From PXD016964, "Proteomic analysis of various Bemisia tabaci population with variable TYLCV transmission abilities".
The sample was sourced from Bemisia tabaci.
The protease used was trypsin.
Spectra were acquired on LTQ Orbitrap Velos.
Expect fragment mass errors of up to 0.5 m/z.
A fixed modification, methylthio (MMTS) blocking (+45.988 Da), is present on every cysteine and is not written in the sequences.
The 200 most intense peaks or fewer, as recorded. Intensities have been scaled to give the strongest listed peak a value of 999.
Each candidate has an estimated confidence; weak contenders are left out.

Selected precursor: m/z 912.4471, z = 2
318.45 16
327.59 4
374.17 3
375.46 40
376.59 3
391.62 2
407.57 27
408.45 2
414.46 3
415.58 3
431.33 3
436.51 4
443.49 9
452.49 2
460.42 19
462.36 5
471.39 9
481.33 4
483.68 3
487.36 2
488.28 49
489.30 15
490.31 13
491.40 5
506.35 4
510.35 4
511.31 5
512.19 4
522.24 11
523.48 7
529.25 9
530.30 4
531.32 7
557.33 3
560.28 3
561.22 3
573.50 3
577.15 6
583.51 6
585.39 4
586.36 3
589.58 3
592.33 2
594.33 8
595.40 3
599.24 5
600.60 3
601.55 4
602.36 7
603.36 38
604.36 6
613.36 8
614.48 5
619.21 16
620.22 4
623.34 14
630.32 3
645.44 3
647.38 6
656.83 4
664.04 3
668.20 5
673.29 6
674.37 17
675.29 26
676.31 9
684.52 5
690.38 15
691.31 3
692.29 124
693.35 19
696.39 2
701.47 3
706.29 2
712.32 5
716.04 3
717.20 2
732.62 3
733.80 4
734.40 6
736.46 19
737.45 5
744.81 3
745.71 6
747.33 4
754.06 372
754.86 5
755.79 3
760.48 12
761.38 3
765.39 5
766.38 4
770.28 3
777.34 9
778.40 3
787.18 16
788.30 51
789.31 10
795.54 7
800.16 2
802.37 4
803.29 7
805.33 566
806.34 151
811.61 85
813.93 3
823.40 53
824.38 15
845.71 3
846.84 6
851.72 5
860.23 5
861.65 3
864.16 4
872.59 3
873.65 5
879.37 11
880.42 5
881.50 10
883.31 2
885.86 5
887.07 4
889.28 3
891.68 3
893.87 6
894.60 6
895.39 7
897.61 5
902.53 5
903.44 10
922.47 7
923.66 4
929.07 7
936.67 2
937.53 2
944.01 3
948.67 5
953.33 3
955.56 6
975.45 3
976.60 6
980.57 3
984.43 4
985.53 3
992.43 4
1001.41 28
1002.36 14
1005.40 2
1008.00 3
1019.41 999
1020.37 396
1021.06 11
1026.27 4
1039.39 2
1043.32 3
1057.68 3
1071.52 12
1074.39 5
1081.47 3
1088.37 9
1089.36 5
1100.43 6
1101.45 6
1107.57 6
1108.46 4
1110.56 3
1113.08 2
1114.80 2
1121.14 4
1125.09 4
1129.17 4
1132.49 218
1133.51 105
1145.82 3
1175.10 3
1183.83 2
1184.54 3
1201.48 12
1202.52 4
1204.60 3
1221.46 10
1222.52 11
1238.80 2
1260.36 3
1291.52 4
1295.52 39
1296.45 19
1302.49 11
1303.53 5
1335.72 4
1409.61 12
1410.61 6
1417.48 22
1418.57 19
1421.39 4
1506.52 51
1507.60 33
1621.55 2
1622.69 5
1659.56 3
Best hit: MADPNYIPVSLTDPYK
Probability: 0.99
Calculated mass: 1822.8811 Da
Mass error: -0.8 ppm
Bonds covered: 7 of 15
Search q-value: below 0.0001
Species: Bemisia tabaci
Measured neutral mass: 1822.880 Da
Order taken from the database: M1-A2, P4-N5, P8-V9, S10-D13, P14-K16
Labelled peaks:
1019.41 → y9
805.33 → b7
1020.37 → y9+i
754.06 → y13(2+)
1132.49 → y10
692.29 → b6
1133.51 → y10+i
811.61 → y14(2+)
823.40 → y7
788.30 → b7-NH3
1506.52 → y13
1295.52 → y11
1507.60 → y13+i
675.29 → b6-NH3
1417.48 → b13
1296.45 → y11+i
1418.57 → b13+i
693.35 → b6+i
824.38 → y7+i
789.31 → b7-NH3+i
676.31 → b6-NH3+i